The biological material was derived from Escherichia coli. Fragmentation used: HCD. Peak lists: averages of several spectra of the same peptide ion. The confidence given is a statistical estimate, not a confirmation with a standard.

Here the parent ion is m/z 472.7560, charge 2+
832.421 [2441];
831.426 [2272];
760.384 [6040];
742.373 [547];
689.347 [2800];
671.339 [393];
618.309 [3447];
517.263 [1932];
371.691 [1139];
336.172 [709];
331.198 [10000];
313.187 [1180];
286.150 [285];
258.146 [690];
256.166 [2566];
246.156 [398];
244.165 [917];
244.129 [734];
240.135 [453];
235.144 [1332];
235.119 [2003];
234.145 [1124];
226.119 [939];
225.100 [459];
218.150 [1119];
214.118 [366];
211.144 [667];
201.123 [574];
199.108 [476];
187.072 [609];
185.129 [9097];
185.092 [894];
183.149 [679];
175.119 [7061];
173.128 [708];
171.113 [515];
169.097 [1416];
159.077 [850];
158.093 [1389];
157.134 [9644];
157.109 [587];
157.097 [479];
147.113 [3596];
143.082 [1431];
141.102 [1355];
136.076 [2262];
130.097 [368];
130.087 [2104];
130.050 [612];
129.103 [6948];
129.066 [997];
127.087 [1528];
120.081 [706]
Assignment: LAAATGEPSK
Probability: 99%
Molecular formula: C40H69N11O15 | Monoisotopic mass: 943.4975 Da | Source protein: Flagellar regulator flk (flk, P15286) | Stretches of unproven order: G6-E7
Peak identities:
| m/z | ion |
|---|---|
| 129.103 | y1-18 |
| 130.087 | y1-17 |
| 143.082 | int AA |
| 147.113 | y1 |
| 157.097 | int PS-28 |
| 157.134 | a2 |
| 159.077 | int TG |
| 185.092 | int PS |
| 185.129 | b2 |
| 187.072 | int GE |
| 214.118 | int AAA |
| 226.119 | int AAT-18 |
| 234.145 | y2 |
| 244.129 | int AAT |
| 256.166 | b3 |
| 313.187 | y3-18 |
| 331.198 | y3 |
| 336.172 | y7-18^2 |
| 371.691 | y8-18^2 |
| 517.263 | y5 |
| 618.309 | y6 |
| 671.339 | y7-18 |
| 689.347 | y7 |
| 742.373 | y8-18 |
| 760.384 | y8 |
| 831.426 | y9 |
| 832.421 | y9 M+1 |